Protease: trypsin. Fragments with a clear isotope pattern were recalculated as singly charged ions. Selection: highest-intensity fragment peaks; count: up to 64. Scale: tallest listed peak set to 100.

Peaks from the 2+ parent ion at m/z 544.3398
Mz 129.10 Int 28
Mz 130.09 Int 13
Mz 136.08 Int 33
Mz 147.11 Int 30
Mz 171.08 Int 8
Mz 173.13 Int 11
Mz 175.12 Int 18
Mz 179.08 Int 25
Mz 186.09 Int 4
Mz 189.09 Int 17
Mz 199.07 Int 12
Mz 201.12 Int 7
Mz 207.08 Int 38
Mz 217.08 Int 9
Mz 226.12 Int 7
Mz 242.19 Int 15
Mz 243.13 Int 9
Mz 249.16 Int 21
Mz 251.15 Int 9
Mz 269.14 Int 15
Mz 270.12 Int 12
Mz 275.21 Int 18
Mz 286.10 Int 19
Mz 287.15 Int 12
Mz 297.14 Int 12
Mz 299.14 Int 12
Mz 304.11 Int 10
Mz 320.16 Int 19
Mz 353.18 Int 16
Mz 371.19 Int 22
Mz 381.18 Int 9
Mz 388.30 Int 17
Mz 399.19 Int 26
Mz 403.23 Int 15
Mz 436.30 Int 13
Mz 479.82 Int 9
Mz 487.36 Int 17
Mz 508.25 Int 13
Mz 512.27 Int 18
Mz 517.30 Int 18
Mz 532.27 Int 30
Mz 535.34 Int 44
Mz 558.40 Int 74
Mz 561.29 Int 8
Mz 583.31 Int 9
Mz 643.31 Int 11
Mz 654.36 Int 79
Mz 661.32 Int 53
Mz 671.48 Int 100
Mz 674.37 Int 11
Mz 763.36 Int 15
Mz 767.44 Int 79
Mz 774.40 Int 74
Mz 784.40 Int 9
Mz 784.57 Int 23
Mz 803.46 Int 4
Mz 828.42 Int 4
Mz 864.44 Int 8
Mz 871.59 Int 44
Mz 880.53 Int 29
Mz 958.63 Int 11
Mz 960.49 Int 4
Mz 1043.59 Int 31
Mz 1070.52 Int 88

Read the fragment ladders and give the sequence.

Neutral mass 1086.665 Da (precursor m/z 544.3398, 2+).

y series, read from the C-terminus, starting from water plus a proton (19.018):
y1 147.11: +128.09 = K
y2 275.21: +128.10 = K
y4 487.36: +212.15 = a mass that would fit L/I + V
y5 558.40: +71.04 = A
y6 671.48: +113.08 = L/I
y7 784.57: +113.09 = L/I
y8 871.59: +87.02 = S
y9 958.63: +87.04 = S
Final y -> MH+: 129.04 = E

Starting from a proton (1.007), the b series reads from the N-terminus:
b2 217.08: +216.07 = a mass that would fit D + T, or E + S
b3 304.11: +87.03 = S

The steps fix ESSLLA[212.15]KK, where a mass stands for residues that they leave open. Each L may be isoleucine.

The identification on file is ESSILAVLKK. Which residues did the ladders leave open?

The gap of 212.15 is VL, calculated 212.152.
Total: 1086.665 Da calculated, 1086.665 Da from the precursor.

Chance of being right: 99%
Peak labels:
  129.10 y1-H2O
  130.09 y1-NH3
  147.11 y1
  189.09 a2
  199.07 b2-H2O
  217.08 b2
  275.21 y2
  286.10 b3-H2O
  304.11 b3
  399.19 b4-H2O
  436.30 y8 2+
  479.82 y9 2+
  487.36 y4
  512.27 b5-H2O
  535.34 p-H2O 2+
  558.40 y5
  583.31 b6-H2O
  671.48 y6
  784.57 y7
  871.59 y8
  958.63 y9